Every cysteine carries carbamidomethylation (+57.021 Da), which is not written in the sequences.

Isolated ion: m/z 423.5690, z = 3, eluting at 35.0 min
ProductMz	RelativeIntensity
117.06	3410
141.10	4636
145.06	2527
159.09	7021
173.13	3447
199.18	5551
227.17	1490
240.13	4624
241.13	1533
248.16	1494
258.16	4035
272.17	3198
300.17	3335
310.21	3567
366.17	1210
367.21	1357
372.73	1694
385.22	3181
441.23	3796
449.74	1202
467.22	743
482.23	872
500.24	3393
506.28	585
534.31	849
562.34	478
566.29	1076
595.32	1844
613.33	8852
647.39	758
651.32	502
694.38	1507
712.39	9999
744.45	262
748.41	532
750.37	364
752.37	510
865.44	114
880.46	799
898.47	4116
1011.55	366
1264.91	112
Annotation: 712.39 (y6) | 613.33 (y5) | 159.09 (W immonium) | 199.18 (int LL-28) | 240.13 (b3-18) | 898.47 (y7) | 441.23 (y7-17^2) | 117.06 (a2) | 500.24 (y4) | 300.17 (int LW) | 272.17 (int LW-28) | 385.22 (y3) | 145.06 (b2) | 595.32 (y5-18) | 694.38 (y6-18) | 248.16 (y2) | 227.17 (int LL) | 367.21 (y3-18) | 366.17 (int LDH) | 449.74 (y7^2) | 482.23 (y4-18) | 880.46 (y7-18) | 467.22 (int LDHT) | 506.28 (y8^2) | 1011.55 (y8)
Proposed peptides:
1. GSLLWVLDHTK 0.99
Elemental formula: C59H93N15O16
Precursor error: -5.7 ppm
Matched intensity: 76%
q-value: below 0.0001
Source protein: DNA mismatch repair protein Msh3 (MSH3, P20585)
Protein positions: 558-568
Neutral mass: 1267.685 Da

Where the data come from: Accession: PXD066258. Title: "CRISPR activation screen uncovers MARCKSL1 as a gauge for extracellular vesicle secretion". Organism(s): Homo sapiens. The protease used was trypsin. Fragmentation mode: HCD.